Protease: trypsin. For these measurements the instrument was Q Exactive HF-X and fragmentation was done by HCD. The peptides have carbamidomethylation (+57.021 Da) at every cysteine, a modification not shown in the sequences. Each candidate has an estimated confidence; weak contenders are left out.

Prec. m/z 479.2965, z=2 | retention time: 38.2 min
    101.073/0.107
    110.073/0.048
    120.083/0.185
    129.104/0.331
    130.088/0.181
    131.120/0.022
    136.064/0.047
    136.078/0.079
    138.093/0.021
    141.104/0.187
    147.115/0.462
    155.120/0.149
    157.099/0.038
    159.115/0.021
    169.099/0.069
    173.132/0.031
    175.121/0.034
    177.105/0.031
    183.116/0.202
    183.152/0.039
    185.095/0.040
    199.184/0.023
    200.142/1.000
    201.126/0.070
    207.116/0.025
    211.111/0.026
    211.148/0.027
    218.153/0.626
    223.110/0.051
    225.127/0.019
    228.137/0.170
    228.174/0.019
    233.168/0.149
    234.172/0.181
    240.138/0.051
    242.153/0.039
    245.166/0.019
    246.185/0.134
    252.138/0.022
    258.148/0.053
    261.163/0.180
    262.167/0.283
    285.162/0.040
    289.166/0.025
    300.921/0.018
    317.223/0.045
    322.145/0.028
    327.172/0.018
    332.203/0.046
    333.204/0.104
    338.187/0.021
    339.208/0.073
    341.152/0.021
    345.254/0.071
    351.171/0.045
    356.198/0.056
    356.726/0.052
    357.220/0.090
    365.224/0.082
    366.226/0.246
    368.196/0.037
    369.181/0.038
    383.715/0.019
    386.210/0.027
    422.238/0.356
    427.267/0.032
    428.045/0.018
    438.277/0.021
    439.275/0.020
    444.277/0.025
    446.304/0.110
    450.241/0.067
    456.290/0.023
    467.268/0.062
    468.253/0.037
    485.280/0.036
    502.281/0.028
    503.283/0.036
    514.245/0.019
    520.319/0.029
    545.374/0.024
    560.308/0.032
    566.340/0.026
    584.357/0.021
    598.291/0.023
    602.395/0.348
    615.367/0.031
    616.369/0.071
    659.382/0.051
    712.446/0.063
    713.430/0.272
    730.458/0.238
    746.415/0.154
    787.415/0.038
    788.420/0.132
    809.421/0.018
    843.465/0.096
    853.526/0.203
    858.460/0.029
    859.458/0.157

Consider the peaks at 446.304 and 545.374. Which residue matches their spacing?
Gap 99.070: valine (V), residue mass 99.068.

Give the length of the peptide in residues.
Peptide length = 9 residues.

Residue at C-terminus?
K (lysine).

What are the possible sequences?
  NLQGVTVVK, probability 0.99

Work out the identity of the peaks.
101.073: imm(Q); 129.104: y1-H2O; 130.088: y1-NH3; 147.115: y1; 200.142: a2; 211.111: b2-NH3; 228.137: b2; 228.174: y2-H2O; 240.138: int(GVT-H2O); 246.185: y2; 258.148: int(GVT); 285.162: int(QGV); 338.187: b3-H2O; 345.254: y3; 356.198: b3; 356.726: y7-H2O 2+; 357.220: y7-NH3 2+; 386.210: int(QGVT); 446.304: y4; 545.374: y5; 602.395: y6; 712.446: y7-H2O; 713.430: y7-NH3; 730.458: y7
Looks chimeric with: IPSVQDAVK, 2+, precursor 478.78. Ions: 211.148: b2; 317.223: y3; 560.308: y5; 659.382: y6; 746.415: y7; 843.465: y8